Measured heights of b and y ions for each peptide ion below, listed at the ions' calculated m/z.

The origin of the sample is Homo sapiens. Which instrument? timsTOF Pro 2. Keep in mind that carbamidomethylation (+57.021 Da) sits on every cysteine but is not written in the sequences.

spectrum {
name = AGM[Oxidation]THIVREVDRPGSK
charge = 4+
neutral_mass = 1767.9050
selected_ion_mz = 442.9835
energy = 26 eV
m/z                     relative abundance [%]  ion
506.256                 55                      b9²⁺
522.283                 64                      y9²⁺
544.320                 55                      y5
571.817                 100                     y10²⁺
628.359                 68                      y11²⁺
659.347                 31                      y6
696.889                 85                      y12²⁺
747.413                 59                      y13²⁺
849.441                 11                      y15²⁺
887.458                 57                      y8
1043.559                21                      y9
}

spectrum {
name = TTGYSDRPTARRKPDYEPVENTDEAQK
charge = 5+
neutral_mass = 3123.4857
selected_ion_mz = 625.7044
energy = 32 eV
m/z                     relative abundance [%]  ion
275.171                 60                      y2
346.208                 70                      y3
475.251                 70                      y4
590.278                 100                     y5
625.246                 97                      b6
691.326                 15                      y6
805.369                 64                      y7
}

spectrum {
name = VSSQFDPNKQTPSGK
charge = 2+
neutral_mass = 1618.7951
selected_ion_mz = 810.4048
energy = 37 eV
m/z                     relative abundance [%]  ion
291.166                 70                      y3
388.219                 100                     y4
402.198                 59                      b4
664.294                 56                      b6
956.516                 55                      y9
1071.543                37                      y10
1232.591                45                      b11
}

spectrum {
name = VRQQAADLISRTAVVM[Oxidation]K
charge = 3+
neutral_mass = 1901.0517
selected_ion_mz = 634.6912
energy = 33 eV
m/z                     relative abundance [%]  ion
256.177                 22                      b2
292.169                 36                      b5²⁺
294.148                 44                      y2
393.217                 44                      y3
512.294                 14                      b4
563.322                 30                      y5
567.339                 32                      y10²⁺
583.331                 26                      b5
619.852                 41                      b11²⁺
624.853                 43                      y11²⁺
660.371                 36                      y12²⁺
695.890                 51                      y13²⁺
705.894                 36                      b13²⁺
755.428                 31                      b14²⁺
769.395                 100                     b7
804.963                 39                      b15²⁺
820.471                 32                      y7
823.948                 35                      y15²⁺
878.480                 29                      b16²⁺
882.479                 35                      b8
995.563                 21                      b9
}

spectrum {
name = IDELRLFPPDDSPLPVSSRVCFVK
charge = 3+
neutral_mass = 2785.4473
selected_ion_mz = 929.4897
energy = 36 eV
m/z                     relative abundance [%]  ion
589.821                 59                      y10²⁺
738.406                 100                     y13²⁺
795.919                 56                      y14²⁺
887.499                 35                      b7
950.485                 51                      y17²⁺
1196.631                29                      b10
1311.658                45                      b11
1320.678                53                      b23²⁺
1398.690                42                      b12
}

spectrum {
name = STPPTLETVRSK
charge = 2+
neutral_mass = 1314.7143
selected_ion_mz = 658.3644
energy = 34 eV
m/z                     relative abundance [%]  ion
286.140                 100                     b3
390.246                 73                      y3
590.362                 91                      y5
719.405                 88                      y6
832.489                 54                      y7
933.536                 18                      y8
1030.589                51                      y9
1127.642                59                      y10
}

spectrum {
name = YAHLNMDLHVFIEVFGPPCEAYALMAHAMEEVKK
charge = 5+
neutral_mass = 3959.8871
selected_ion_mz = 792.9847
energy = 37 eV
m/z                     relative abundance [%]  ion
275.208                 45                      y2
372.167                 44                      b3
374.276                 35                      y3
423.184                 75                      b7²⁺
485.251                 37                      b4
486.253                 50                      y8²⁺
548.256                 100                     b9²⁺
587.291                 54                      y10²⁺
597.790                 44                      b10²⁺
599.294                 10                      b5
632.361                 46                      y5
643.833                 39                      y11²⁺
671.324                 56                      b11²⁺
679.352                 16                      y12²⁺
727.866                 58                      b12²⁺
760.884                 55                      y13²⁺
792.387                 99                      b13²⁺
796.402                 23                      y14²⁺
834.439                 51                      y7
841.922                 75                      b14²⁺
845.361                 33                      b7
915.456                 43                      b15²⁺
940.939                 33                      y16²⁺
943.967                 40                      b16²⁺
958.445                 34                      b8
971.498                 29                      y8
989.465                 41                      y17²⁺
992.493                 40                      b17²⁺
1037.992                34                      y18²⁺
1042.535                27                      y9
1066.502                28                      y19²⁺
1095.504                43                      b9
1140.036                53                      y20²⁺
1173.575                45                      y10
1189.571                22                      y21²⁺
1194.572                33                      b10
1341.641                46                      b11
1520.760                54                      y13
}

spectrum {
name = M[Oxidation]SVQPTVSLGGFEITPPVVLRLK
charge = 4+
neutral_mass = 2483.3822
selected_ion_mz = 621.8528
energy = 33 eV
m/z                     relative abundance [%]  ion
235.075                 34                      b2
334.143                 68                      b3
461.316                 41                      y8²⁺
462.202                 37                      b4
628.450                 5                       y5
632.903                 42                      y11²⁺
660.302                 38                      b6
727.519                 26                      y6
734.948                 62                      y13²⁺
759.371                 22                      b7
763.459                 29                      y14²⁺
820.001                 31                      y15²⁺
824.572                 42                      y7
846.403                 22                      b8
921.624                 100                     y8
959.487                 21                      b9
1022.672                57                      y9
1135.756                22                      y10
1220.598                37                      b12
1411.867                22                      y12
}

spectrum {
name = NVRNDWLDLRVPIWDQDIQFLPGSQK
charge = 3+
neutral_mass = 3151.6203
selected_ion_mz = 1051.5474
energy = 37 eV
m/z                     relative abundance [%]  ion
516.278                 36                      y5
599.290                 43                      b5
1013.480                49                      b8
1070.581                100                     y18²⁺
1125.077                57                      b18²⁺
1260.658                30                      y11
}

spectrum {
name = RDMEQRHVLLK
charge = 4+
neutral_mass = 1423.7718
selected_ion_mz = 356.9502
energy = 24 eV
m/z                     relative abundance [%]  ion
272.135                 55                      b2
373.281                 71                      y3
403.176                 57                      b3
408.693                 74                      b6²⁺
472.349                 61                      y4
477.222                 100                     b7²⁺
511.809                 69                      y8²⁺
526.756                 83                      b8²⁺
532.218                 58                      b4
577.329                 60                      y9²⁺
583.298                 69                      b9²⁺
660.277                 63                      b5
816.378                 60                      b6
}

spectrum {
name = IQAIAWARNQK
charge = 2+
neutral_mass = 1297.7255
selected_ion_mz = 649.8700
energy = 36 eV
m/z                     relative abundance [%]  ion
242.150                 68                      b2
313.187                 56                      b3
389.214                 14                      y3
426.271                 30                      b4
497.308                 21                      b5
545.315                 20                      y4
616.353                 19                      y5
683.388                 11                      b6
754.425                 10                      b7
802.432                 16                      y6
873.469                 100                     y7
910.526                 20                      b8
986.553                 19                      y8
1024.569                7                       b9
1057.590                89                      y9
1152.627                17                      b10
1185.649                8                       y10
}